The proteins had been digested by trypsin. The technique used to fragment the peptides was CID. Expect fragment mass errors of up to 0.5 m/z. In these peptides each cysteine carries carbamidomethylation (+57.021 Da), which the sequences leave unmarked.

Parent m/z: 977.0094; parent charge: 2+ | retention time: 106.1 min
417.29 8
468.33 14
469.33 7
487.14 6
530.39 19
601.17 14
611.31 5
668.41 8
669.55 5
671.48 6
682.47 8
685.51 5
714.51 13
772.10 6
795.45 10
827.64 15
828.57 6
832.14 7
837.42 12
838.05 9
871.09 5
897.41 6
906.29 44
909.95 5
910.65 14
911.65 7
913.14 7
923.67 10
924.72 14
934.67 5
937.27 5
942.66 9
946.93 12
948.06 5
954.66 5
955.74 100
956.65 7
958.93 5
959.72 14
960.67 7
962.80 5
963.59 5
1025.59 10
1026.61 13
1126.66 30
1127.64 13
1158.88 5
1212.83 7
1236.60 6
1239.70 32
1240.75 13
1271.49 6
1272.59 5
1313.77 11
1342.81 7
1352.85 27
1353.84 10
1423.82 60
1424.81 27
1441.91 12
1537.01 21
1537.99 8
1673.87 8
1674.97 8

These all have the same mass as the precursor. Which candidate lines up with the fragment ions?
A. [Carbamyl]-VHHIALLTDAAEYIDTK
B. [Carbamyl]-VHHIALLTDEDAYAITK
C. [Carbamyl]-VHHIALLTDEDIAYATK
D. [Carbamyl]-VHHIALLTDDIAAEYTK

D, which is [Carbamyl]-VHHIALLTDDIAAEYTK. Count of matched b and y ions: 16 for A, 15 for B, 15 for C and 23 for D.

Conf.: fairly confident
Annotation: 417.29 b3+, 530.39 b4+, 601.17 b5+, 611.31 y5+, 682.47 y6+, 714.51 b6+, 795.45 y7+, 827.64 b7+, 828.57 b7+ M+1, 837.42 y15++, 906.29 y16++, 910.65 y8+ or b8-H2O+, 1025.59 y9+, 1126.66 y10+, 1127.64 y10+ M+1, 1158.88 b10+, 1239.70 y11+, 1240.75 y11+ M+1, 1342.81 b12+, 1352.85 y12+, 1353.84 y12+ M+1, 1423.82 y13+, 1424.81 y13+ M+1, 1537.01 y14+, 1537.99 y14+ M+1, 1673.87 y15+, 1674.97 y15+ M+1